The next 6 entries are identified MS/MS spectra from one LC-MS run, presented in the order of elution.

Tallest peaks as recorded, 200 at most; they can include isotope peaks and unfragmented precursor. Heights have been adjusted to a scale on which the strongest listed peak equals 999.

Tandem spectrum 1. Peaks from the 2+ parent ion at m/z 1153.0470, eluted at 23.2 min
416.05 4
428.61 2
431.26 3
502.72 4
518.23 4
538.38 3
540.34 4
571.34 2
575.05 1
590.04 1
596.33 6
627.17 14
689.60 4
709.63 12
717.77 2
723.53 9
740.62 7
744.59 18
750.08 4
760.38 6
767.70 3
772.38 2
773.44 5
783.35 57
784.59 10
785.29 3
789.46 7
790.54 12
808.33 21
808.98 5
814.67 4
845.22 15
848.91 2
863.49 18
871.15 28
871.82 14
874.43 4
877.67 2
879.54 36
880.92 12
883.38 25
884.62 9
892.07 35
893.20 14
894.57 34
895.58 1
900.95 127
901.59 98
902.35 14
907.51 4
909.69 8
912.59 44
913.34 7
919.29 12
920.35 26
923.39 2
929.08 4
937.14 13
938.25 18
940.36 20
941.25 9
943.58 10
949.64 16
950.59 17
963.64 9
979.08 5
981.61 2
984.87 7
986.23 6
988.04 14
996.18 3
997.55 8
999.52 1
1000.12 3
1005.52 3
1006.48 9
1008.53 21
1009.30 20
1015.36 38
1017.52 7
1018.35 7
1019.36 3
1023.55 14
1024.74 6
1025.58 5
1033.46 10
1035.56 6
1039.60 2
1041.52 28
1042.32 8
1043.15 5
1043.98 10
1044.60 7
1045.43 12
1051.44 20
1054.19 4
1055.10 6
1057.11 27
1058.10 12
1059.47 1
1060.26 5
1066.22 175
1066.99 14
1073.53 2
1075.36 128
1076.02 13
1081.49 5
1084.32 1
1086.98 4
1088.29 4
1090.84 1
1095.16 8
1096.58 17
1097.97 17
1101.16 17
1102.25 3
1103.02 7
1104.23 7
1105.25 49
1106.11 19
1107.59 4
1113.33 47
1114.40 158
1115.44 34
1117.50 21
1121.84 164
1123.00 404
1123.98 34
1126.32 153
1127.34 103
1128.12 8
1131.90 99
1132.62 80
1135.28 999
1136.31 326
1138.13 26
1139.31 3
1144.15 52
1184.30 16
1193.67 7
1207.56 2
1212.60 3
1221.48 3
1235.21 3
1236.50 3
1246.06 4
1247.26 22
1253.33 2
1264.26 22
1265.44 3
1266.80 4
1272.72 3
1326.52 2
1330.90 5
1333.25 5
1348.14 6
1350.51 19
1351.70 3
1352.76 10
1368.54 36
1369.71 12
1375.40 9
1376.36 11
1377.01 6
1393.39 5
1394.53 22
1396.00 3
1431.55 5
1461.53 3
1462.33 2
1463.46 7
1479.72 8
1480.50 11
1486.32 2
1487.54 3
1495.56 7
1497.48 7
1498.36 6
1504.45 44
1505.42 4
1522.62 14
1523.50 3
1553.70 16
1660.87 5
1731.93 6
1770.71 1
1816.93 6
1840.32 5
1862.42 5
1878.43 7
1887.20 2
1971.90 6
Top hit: GSNMDFREPTEEERAQRPR
Estimated probability: 99%
Fragment annotation: 783.35 y6, 912.59 y7, 1041.52 y8, 1368.54 y11, 900.95 y14²⁺, 808.33 b7, 1135.28 b10, 1264.26 b11, 1066.22 b18²⁺, 894.57 y7-H2O, 892.07 y14-H2O²⁺, 920.35 b8-NH3, 1117.50 b10-H2O, 1247.26 b11-NH3, 1504.45 b13-H2O, 1144.15 prec-H2O²⁺, 895.58 y7-H2O+i, 1042.32 y8+i, 1136.31 b10+i, 1265.44 b11+i, 1369.71 y11+i, 1505.42 b13-H2O+i

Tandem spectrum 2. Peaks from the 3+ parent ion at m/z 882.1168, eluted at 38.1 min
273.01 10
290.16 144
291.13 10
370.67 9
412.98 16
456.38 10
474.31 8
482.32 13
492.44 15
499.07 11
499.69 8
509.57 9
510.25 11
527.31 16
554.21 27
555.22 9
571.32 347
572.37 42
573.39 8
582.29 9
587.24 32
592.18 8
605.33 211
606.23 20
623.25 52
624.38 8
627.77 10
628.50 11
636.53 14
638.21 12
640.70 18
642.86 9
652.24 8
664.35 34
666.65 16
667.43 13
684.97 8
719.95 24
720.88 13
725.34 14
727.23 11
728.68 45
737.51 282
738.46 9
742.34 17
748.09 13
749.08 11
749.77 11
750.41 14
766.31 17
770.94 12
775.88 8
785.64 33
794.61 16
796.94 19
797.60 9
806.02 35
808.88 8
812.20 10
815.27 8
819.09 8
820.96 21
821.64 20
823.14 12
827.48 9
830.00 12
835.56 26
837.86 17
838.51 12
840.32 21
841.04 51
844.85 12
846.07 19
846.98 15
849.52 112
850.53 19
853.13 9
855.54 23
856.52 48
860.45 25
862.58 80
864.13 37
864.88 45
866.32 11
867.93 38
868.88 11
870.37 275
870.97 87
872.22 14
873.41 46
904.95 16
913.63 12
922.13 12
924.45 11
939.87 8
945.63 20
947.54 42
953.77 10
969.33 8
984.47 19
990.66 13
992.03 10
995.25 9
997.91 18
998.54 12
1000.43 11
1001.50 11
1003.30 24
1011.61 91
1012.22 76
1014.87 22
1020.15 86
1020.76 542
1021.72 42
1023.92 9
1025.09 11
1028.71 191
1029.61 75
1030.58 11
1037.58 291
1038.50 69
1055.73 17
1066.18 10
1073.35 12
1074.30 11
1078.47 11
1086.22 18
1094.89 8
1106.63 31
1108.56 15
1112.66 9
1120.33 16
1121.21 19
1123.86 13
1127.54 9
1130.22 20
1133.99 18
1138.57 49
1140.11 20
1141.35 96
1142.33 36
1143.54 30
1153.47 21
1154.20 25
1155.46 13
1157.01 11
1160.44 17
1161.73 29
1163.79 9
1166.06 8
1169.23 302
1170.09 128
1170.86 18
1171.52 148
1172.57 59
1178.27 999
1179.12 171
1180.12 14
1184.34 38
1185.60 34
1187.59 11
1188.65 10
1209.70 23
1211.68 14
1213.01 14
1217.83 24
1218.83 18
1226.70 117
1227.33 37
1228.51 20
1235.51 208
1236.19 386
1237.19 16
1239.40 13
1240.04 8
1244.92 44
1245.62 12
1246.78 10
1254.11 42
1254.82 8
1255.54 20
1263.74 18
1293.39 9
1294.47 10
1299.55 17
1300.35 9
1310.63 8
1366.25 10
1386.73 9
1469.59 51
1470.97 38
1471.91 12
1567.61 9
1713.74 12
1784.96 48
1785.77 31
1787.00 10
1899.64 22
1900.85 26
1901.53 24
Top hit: RLVSDGNINSDRIQEKVDSIDDR
Estimated probability: 99%
Fragment annotation: 290.16 y2, 605.33 y5, 947.54 y8, 737.51 y12²⁺, 1037.58 y18²⁺, 1138.57 y20²⁺, 1244.92 y22²⁺, 571.32 b5, 855.54 b8, 1171.52 b11, 664.35 b12²⁺, 849.52 b15²⁺, 1020.76 b18²⁺, 1178.27 b21²⁺, 587.24 y5-H2O, 554.21 b5-NH3, 1153.47 b11-H2O, 1011.61 b18-H2O²⁺, 1169.23 b21-H2O²⁺, 1226.70 b22-H2O²⁺, 1235.51 b22²⁺ or y22-H2O²⁺, 555.22 b5-NH3+i, 572.37 b5+i, 606.23 y5+i, 1172.57 b11+i

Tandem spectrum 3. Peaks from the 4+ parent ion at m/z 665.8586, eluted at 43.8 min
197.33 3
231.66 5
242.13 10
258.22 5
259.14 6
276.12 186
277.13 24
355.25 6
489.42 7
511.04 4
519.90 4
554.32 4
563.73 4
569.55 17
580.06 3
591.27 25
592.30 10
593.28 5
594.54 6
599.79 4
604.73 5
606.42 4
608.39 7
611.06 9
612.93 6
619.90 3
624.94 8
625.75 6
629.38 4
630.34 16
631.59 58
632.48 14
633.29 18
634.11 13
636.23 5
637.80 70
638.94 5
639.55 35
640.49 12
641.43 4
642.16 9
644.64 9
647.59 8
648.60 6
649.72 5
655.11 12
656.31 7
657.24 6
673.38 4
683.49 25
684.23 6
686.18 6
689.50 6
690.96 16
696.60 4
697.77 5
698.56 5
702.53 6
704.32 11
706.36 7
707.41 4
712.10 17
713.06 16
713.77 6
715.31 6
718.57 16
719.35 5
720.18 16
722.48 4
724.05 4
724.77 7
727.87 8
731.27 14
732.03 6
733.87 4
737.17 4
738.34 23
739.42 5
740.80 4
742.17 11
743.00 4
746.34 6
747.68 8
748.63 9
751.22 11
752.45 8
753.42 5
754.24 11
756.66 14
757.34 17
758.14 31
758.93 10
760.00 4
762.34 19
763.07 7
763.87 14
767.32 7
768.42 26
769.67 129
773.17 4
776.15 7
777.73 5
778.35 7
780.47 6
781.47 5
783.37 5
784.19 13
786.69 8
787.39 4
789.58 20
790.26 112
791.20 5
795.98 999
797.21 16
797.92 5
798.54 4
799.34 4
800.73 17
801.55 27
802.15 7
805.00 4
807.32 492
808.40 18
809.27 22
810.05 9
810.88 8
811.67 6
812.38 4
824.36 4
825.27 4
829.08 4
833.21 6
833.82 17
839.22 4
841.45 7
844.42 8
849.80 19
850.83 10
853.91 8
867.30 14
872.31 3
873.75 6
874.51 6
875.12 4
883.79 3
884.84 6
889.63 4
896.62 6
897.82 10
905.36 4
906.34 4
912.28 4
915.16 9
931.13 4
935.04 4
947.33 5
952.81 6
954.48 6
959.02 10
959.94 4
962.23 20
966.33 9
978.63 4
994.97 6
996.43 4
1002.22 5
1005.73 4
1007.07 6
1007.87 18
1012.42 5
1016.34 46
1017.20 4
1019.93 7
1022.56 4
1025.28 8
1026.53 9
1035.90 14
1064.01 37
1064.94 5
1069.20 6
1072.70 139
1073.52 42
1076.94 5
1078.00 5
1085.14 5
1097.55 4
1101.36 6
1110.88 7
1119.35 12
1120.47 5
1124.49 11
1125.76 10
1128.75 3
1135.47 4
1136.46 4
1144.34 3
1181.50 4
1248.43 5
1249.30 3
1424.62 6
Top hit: IKLNGLENRVEVGKDQEFTVDTR
Estimated probability: 99%
Fragment annotation: 276.12 y2, 591.27 y5, 738.34 y6, 631.59 y16³⁺, 769.67 y20³⁺, 807.32 y21³⁺, 768.42 b7, 683.49 b12²⁺, 962.23 b17²⁺, 795.98 b21³⁺, 592.30 y5+i, 739.42 y6+i

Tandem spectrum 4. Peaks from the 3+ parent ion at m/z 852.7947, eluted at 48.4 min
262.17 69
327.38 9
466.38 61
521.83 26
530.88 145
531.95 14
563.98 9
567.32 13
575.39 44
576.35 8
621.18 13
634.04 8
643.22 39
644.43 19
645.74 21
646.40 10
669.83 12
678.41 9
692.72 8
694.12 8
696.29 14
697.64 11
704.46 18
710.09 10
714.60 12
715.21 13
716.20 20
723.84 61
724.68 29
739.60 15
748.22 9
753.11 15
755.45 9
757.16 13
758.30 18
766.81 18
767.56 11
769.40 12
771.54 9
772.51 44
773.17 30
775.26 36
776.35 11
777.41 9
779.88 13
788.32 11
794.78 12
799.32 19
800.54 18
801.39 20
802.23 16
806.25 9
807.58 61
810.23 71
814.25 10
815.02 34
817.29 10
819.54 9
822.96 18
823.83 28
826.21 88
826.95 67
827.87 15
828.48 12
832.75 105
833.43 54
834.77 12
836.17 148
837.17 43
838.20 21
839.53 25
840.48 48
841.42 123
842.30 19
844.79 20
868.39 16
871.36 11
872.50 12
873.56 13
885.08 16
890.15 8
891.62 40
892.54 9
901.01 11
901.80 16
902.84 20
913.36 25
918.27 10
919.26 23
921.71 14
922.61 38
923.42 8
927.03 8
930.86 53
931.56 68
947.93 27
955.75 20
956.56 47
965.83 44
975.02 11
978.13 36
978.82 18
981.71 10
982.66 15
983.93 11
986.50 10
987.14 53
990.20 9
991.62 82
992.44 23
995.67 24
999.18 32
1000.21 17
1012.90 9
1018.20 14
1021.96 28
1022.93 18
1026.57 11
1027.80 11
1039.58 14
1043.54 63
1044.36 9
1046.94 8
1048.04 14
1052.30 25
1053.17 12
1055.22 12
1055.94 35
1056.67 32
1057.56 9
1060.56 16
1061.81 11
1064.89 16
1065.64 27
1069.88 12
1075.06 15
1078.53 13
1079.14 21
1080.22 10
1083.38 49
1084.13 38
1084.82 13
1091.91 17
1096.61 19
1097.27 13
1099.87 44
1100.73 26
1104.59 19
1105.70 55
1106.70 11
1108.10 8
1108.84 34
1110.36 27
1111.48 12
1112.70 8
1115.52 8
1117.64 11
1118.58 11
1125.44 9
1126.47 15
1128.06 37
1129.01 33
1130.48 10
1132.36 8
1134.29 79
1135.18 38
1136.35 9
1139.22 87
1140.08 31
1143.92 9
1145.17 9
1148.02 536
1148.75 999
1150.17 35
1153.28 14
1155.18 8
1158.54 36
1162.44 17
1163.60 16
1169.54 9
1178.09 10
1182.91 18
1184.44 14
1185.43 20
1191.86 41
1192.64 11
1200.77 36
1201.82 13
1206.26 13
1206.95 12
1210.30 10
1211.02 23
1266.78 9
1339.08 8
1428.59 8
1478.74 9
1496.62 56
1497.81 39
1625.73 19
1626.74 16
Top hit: KLVIIEGDLERTEERAELAESR
Estimated probability: 99%
Fragment annotation: 262.17 y2, 575.39 y5, 931.56 y8, 530.88 y9²⁺, 645.74 y11²⁺, 723.84 y12²⁺, 995.67 y17²⁺, 1052.30 y18²⁺, 1108.84 y19²⁺, 891.62 b15²⁺, 991.62 b17²⁺, 1148.02 b20²⁺, 1191.86 b21²⁺, 836.17 y14-H2O²⁺, 1139.22 b20-H2O²⁺, 576.35 y5+i

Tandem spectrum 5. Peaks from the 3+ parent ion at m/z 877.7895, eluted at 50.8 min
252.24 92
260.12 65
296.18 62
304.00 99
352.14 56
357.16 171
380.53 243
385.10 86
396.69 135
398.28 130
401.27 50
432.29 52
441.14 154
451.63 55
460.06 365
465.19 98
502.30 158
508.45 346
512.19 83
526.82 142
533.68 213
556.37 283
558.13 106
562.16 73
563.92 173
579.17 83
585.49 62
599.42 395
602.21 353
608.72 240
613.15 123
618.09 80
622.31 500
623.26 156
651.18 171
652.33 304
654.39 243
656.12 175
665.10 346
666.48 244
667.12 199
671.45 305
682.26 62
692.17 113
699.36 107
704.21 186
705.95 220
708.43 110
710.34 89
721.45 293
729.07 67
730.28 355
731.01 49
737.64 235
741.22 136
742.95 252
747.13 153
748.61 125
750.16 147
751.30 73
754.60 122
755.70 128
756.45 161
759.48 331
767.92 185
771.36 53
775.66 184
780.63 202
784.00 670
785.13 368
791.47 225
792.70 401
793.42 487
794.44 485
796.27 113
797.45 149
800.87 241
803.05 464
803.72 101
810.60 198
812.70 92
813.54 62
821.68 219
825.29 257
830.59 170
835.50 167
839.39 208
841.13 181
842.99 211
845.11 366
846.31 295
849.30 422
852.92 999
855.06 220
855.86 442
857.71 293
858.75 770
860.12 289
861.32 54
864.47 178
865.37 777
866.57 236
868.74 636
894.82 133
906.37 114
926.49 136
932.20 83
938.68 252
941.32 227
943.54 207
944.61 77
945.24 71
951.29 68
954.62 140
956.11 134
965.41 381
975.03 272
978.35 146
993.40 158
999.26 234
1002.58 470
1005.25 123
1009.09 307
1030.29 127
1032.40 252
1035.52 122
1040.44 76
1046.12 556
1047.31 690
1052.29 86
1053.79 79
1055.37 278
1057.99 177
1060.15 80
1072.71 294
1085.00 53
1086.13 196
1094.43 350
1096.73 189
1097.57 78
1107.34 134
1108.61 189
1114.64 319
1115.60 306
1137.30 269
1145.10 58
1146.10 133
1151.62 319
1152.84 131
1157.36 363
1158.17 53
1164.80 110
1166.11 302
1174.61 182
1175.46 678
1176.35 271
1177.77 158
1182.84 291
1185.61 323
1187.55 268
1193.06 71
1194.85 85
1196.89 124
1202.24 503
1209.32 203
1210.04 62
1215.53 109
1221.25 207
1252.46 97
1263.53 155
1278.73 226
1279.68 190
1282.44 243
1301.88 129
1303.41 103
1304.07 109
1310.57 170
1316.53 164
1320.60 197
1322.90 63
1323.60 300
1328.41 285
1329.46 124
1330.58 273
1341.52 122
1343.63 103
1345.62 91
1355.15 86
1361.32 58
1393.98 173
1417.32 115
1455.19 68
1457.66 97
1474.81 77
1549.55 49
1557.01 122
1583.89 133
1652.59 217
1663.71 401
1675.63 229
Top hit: LKREEETLDTIKQYYVLC[Carbamidomethyl]SSR
Estimated probability: 99%
Fragment annotation: 622.31 y5, 721.45 y6, 1047.31 y8, 1175.46 y9, 1303.41 y10, 652.33 y10²⁺, 759.48 y12²⁺, 398.28 b3, 1114.64 b9, 1215.53 b10, 665.10 b11²⁺, 729.07 b12²⁺, 793.42 b13²⁺, 956.11 b15²⁺, 1185.61 b19²⁺, 623.26 y5+i, 1176.35 y9+i

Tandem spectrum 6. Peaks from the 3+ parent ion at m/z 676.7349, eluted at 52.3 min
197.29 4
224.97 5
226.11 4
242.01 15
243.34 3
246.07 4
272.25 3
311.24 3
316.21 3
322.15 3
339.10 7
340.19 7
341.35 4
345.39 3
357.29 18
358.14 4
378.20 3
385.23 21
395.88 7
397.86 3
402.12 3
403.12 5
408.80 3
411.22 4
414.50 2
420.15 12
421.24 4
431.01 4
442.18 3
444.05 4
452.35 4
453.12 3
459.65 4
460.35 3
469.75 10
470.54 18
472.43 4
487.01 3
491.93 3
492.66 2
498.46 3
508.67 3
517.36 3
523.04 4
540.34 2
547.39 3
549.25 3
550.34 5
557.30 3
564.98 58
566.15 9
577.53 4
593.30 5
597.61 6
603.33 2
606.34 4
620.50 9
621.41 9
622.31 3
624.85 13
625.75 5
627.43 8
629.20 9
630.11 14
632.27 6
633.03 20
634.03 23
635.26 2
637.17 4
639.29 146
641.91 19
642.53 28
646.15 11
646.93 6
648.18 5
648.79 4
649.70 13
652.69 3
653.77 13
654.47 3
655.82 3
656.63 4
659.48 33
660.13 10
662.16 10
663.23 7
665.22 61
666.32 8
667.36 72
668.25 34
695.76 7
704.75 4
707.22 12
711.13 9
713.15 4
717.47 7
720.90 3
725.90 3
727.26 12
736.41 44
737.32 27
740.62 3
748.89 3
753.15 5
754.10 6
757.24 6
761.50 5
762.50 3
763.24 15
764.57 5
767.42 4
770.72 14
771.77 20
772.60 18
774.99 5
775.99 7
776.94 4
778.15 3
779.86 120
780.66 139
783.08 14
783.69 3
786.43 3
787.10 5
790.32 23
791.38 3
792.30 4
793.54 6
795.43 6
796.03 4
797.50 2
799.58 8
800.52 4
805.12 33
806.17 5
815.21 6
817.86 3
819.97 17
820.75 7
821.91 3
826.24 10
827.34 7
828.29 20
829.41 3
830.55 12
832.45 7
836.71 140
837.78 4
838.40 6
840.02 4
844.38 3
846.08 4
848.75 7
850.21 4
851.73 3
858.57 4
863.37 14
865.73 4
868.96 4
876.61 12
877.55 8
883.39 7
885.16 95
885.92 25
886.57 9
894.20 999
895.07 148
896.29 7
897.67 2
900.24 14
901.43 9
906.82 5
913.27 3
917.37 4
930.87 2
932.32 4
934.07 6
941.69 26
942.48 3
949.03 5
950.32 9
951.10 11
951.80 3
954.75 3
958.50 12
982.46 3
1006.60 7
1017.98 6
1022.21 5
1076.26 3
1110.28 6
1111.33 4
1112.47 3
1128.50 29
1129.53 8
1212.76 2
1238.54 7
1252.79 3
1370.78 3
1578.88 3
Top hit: LKDISTLEPLKKLEC[Carbamidomethyl]LK
Estimated probability: 99%
Fragment annotation: 790.32 y6, 1128.50 y9, 564.98 y9²⁺, 736.41 y12²⁺, 779.86 y13²⁺, 836.71 y14²⁺, 894.20 y15²⁺, 639.29 y16³⁺, 805.12 b14²⁺, 941.69 b16²⁺, 885.16 b15²⁺ or y15-H2O²⁺, 791.38 y6+i, 1129.53 y9+i

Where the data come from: This sample is of Homo sapiens origin. Conditions of this sample: material: cultured cells; health: colorectal cancer; mixed cell lines: SW480 (non-metastatic) and SW620 (metastatic). Digested with trypsin. Spectrometer: LTQ Orbitrap Velos. MS2 resolution: low (0.5 m/z tolerance).